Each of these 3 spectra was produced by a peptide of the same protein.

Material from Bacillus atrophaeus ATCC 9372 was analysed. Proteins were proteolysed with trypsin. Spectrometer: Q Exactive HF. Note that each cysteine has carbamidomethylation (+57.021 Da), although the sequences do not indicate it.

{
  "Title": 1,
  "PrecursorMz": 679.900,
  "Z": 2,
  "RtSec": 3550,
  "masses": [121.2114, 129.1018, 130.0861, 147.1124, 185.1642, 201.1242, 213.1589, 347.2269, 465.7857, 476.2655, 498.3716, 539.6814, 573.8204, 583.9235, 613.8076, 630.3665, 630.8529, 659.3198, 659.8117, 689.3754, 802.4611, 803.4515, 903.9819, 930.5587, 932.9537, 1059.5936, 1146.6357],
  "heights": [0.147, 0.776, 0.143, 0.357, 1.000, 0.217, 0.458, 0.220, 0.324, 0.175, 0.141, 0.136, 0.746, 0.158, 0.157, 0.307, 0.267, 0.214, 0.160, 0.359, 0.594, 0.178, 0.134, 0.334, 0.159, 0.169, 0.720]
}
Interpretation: VLSEKINVESIK - 0.99
Fragment annotation: {"y1-18": 129.1018, "y1-17": 130.0861, "y1": 147.1124, "a2": 185.1642, "int. LS": 201.1242, "b2": 213.1589, "y3": 347.2269, "y8(2+)": 465.7857, "y4": 476.2655, "y10(2+)": 573.8204, "y11(2+)": 630.3665, "y6": 689.3754, "y7": 802.4611, "y8": 930.5587, "y9": 1059.5936, "y10": 1146.6357}

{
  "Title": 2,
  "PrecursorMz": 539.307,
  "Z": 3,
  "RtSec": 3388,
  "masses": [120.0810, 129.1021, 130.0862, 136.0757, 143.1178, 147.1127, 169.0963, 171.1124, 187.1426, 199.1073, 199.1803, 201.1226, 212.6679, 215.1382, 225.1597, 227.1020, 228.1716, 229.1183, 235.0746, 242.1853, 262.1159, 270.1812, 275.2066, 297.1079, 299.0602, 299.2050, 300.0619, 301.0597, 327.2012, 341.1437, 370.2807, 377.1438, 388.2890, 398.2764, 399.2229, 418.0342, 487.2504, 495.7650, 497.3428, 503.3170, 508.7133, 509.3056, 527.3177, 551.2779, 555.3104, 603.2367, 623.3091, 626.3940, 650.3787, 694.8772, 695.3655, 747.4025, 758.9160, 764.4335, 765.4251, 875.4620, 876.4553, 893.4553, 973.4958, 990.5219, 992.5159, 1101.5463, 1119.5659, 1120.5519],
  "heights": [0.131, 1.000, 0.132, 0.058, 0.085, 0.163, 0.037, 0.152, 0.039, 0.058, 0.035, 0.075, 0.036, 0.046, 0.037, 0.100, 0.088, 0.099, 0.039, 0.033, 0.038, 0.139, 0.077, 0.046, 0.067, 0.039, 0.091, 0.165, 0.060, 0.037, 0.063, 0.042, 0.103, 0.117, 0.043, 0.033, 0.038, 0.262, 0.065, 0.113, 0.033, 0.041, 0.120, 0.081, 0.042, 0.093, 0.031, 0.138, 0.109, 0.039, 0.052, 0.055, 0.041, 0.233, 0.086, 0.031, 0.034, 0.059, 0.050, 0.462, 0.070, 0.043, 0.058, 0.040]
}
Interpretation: VKGIVEPENFDIKK - 0.99
Fragment annotation: {"imm. F": 120.0810, "y1-18": 129.1021, "y1-17": 130.0862, "int. GI-28": 143.1178, "y1": 147.1127, "int. GI": 171.1124, "int. EP-28": 199.1073, "int. VE-28": 201.1226, "int. EP": 227.1020, "b2": 228.1716, "int. VE": 229.1183, "int. IK": 242.1853, "int. NF": 262.1159, "int. GIV": 270.1812, "y2": 275.2066, "int. KGI": 299.2050, "int. PEN": 341.1437, "y3-18": 370.2807, "int. NFD": 377.1438, "y3": 388.2890, "b4": 398.2764, "int. GIVE": 399.2229, "y8-17(2+)": 487.2504, "y8(2+)": 495.7650, "b5": 497.3428, "y4": 503.3170, "y9-18(2+)": 551.2779, "int. PENFD": 603.2367, "b6": 626.3940, "y5": 650.3787, "y12(2+)": 694.8772, "y6-17": 747.4025, "y13(2+)": 758.9160, "y6": 764.4335, "y7-18": 875.4620, "y7-17": 876.4553, "y7": 893.4553, "y8-17": 973.4958, "y8": 990.5219, "y9-18": 1101.5463, "y9": 1119.5659}

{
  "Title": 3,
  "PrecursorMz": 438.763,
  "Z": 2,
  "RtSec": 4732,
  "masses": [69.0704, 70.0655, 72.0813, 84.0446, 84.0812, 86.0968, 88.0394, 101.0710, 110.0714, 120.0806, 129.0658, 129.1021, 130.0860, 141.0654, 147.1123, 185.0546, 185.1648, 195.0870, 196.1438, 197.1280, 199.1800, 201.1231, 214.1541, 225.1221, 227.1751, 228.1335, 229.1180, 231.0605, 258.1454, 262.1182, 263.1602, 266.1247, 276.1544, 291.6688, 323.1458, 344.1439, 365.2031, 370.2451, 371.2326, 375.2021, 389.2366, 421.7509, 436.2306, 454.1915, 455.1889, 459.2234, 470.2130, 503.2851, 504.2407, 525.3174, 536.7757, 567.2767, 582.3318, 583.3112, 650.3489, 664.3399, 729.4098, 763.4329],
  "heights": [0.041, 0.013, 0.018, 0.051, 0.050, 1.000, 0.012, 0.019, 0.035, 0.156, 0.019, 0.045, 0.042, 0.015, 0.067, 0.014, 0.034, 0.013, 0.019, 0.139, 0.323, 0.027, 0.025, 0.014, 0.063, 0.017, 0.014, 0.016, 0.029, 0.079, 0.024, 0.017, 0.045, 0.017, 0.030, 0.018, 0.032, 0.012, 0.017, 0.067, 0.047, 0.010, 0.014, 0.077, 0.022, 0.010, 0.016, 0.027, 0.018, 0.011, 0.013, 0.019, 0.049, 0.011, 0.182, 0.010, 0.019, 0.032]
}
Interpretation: IIFNLEK - 0.99
Fragment annotation: {"imm. E-18": 84.0446, "imm. K-17": 84.0812, "imm. L/I": 86.0968, "imm. F": 120.0806, "y1-18": 129.1021, "y1-17": 130.0860, "y1": 147.1123, "a2": 199.1800, "b2": 227.1751, "int. NL": 228.1335, "y2-18": 258.1454, "int. FN": 262.1182, "y2": 276.1544, "int. IFN": 375.2021, "y3": 389.2366, "y4": 503.2851, "int. FNLE": 504.2407, "y5": 650.3489, "y6": 763.4329}

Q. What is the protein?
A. Beta-ketoacyl synthase (BATR1942_00930, A0ABM9SYB9).

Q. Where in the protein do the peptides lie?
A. VLSEKINVESIK (9-20), VKGIVEPENFDIKK (25-38), IIFNLEK (223-229).

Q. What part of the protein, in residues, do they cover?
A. 11% of the sequence (33 out of 313 residues).